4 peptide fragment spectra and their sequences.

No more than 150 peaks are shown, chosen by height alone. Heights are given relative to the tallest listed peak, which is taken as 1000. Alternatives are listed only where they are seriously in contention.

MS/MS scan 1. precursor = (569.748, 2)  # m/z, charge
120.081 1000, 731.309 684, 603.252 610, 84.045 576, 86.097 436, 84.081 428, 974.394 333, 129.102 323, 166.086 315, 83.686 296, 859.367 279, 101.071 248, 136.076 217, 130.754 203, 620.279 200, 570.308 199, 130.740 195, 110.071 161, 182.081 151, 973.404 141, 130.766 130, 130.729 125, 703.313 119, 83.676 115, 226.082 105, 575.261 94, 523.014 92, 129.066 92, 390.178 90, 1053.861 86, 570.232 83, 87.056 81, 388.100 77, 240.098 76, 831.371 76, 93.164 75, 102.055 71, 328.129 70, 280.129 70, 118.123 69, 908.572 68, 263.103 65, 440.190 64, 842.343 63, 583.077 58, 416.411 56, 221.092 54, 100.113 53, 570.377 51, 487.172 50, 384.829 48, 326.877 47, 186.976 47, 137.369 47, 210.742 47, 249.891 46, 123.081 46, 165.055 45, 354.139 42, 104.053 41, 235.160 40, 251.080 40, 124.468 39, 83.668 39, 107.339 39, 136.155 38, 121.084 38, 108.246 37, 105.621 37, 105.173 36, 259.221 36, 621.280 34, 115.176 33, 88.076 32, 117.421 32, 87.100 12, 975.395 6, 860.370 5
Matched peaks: a1 (84.045) | imm. N (87.056) | imm. Q (101.071) | imm. F (120.081) | imm. F 13C (121.084) | imm. Y (136.076) | y1 (166.086) | internal GY (221.092) | y2-NH3 (263.103) | y2 (280.129) | y3-H2O (390.178) | b4 (440.190) | b5 (603.252) | a6 (703.313) | b6 (731.309) | a7 (831.371) | b7-NH3 (842.343) | b7 (859.367) | b7 13C (860.370) | b8 (973.404)
Assignment: [-17.0265]-QRDGYQQNF [very strong, 98%]
Monoisotopic mass: 1137.4839 Da
Bond coverage: 5 of 8
Order not shown by the fragments: Q1-G4

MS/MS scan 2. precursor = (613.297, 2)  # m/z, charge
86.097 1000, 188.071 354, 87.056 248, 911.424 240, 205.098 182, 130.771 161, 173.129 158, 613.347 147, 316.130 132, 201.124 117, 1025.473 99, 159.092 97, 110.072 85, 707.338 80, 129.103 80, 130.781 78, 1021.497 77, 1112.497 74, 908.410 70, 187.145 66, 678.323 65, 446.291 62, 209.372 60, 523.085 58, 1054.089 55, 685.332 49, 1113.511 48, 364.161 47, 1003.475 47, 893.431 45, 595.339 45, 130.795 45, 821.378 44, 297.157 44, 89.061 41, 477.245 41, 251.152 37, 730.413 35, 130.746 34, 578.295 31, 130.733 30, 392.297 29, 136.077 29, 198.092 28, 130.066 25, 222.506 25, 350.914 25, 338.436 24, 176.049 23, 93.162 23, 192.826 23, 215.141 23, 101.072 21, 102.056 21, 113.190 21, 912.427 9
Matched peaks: imm. L/I (86.097) | imm. N (87.056) | imm. E (102.056) | imm. H (110.072) | imm. W (159.092) | a2 (173.129) | internal LT-CO (187.145) | b2 (201.124) | y1 (205.098) | internal LT (215.141) | internal HL (251.152) | b3-H2O (297.157) | y2-H2O (316.130) | internal PEH (364.161) | internal PEHL (477.245) | internal PEHLT (578.295) | b6 (678.323) | y5 (685.332) | internal PEHLTE (707.338) | y7 (911.424) | y7 13C (912.427) | b9 (1021.497) | y8 (1025.473) | y9 (1112.497)
Assignment: ISNPEHLTEW [very strong, 99%]
Monoisotopic mass: 1224.5775 Da
Bond coverage: 6 of 9
Order not shown by the fragments: P4-E5, L7-E9

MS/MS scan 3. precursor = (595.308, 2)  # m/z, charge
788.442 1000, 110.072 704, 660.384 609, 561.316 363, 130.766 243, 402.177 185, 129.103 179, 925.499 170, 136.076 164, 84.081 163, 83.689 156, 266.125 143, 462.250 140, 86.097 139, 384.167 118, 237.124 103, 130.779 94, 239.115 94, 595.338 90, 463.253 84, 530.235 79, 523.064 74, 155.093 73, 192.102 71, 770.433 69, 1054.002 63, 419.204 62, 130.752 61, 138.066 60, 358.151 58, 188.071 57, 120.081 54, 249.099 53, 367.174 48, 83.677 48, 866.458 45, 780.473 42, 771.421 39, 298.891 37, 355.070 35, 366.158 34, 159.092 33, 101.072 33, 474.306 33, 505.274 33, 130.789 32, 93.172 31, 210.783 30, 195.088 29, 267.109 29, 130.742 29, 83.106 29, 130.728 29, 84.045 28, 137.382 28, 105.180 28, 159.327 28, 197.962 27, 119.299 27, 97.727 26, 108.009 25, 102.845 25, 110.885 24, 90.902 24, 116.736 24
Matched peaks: imm. Q-NH3 (84.045) | imm. Q (101.072) | imm. H (110.072) | imm. Y (136.076) | imm. W (159.092) | a2 (237.124) | internal TH (239.115) | internal HQ (266.125) | internal THQ (367.174) | b3-H2O (384.167) | b3 (402.177) | y3 (462.250) | y3 13C (463.253) | b4 (530.235) | y4 (561.316) | y5 (660.384) | y6-H2O (770.433) | y6-NH3 (771.421) | y6 (788.442) | y7 (925.499)
Assignment: YTHQVVTRW [very strong, 99%]
Monoisotopic mass: 1188.6040 Da
Bond coverage: 5 of 8
Order not shown by the fragments: Y1-T2, T7-W9

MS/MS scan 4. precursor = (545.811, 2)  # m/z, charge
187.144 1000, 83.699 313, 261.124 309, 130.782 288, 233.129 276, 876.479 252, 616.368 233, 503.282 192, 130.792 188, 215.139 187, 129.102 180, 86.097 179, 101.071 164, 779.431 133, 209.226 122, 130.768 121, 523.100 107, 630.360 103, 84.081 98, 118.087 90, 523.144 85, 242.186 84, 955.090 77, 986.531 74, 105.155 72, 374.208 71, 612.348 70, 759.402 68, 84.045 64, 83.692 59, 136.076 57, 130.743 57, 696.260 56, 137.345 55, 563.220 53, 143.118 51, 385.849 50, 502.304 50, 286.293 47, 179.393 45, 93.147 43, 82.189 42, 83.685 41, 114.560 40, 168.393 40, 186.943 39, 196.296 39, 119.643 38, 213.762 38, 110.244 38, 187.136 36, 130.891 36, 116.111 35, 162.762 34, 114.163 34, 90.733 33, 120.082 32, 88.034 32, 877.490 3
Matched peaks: imm. E-H2O (84.045) | imm. K-NH3 (84.081) | imm. L/I (86.097) | imm. Q (101.071) | y1 (118.087) | imm. Y (136.076) | a2 (187.144) | b2 (215.139) | internal LPY (374.208) | internal PYIK (502.304) | y4 (503.282) | y5 (616.368) | internal PYIKQ (630.360) | internal PYIKQE (759.402) | y6 (779.431) | y7 (876.479) | y7 13C (877.490)
Assignment: TLPYIKQEV [very strong, 99%]
Monoisotopic mass: 1089.6070 Da
Bond coverage: 5 of 8
Order not shown by the fragments: T1-L2, K6-E8

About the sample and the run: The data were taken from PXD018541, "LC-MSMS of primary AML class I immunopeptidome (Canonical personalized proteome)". Sample origin: Homo sapiens. Data were acquired on peptides that had not been treated with a protease. Spectra were acquired on Q Exactive HF.